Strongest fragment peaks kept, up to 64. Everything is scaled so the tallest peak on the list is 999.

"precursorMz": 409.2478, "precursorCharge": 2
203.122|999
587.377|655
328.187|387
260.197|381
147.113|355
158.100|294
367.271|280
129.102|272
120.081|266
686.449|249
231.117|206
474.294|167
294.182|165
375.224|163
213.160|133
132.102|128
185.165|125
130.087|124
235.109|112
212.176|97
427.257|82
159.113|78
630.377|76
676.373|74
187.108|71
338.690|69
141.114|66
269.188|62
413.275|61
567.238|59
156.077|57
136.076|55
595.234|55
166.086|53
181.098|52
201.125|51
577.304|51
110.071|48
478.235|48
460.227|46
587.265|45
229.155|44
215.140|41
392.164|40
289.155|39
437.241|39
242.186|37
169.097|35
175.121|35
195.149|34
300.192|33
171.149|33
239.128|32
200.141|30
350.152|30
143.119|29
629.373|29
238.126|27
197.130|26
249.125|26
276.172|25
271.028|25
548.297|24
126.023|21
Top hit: MVLVDIK
ID confidence: fair
Other contenders: MVIVDIK (speculative)
Observed mass: 816.481 Da
Peak annotations, assuming the first: 203.122 -> a2, 587.377 -> y5, 328.187 -> internal LVD, 260.197 -> y2, 147.113 -> y1, 129.102 -> y1-H2O, 686.449 -> y6, 231.117 -> b2, 474.294 -> y4, 375.224 -> y3, 213.160 -> internal VL, 185.165 -> internal VL-CO, 130.087 -> y1-NH3, 427.257 -> internal VLVD, 242.186 -> y2-H2O

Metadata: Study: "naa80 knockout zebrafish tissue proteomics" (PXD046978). The biological material was derived from Danio rerio. Conditions of this sample: material: gut; genotype: wild type. Digest: trypsin. For these measurements the instrument was Orbitrap Exploris 480 and fragmentation was done by HCD.